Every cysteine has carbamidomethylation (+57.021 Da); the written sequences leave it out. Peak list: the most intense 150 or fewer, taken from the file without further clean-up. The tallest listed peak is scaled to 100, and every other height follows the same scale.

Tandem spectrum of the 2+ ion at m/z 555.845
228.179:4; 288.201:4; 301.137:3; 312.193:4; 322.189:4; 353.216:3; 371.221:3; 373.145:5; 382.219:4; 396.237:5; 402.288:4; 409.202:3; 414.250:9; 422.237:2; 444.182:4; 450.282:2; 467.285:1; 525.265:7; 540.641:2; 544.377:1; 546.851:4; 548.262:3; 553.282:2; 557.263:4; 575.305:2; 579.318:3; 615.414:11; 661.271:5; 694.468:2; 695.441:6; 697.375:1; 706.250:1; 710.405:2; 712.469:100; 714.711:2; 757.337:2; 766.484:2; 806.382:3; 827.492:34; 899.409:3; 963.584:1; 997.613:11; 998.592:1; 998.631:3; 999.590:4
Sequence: LGLDPTLILR
How sure: near certain
Mods: none; Theoretical neutral mass: 1109.6808 Da; Share of listed intensity explained: 59%; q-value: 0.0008; Measured neutral mass: 1109.675 Da; Order not shown by the fragments: L1-L3, T6-L7, L9-R10
Peak identities: 288.20: y2+; 414.25: y7++; 615.41: y5+; 695.44: y6-NH3+; 710.41: b7+; 712.47: y6+; 827.49: y7+

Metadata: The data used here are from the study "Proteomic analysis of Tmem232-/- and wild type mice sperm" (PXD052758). The sample material stems from Mus musculus. Recorded for this sample: material: sperm from caudal epididymis; time: 8 weeks old; multiplexed genotypes: Tmem232 knockout and wild type. The sample was digested using trypsin. MS/MS acquired on timsTOF Pro. Fragments with a clear isotope pattern were recalculated as singly charged ions.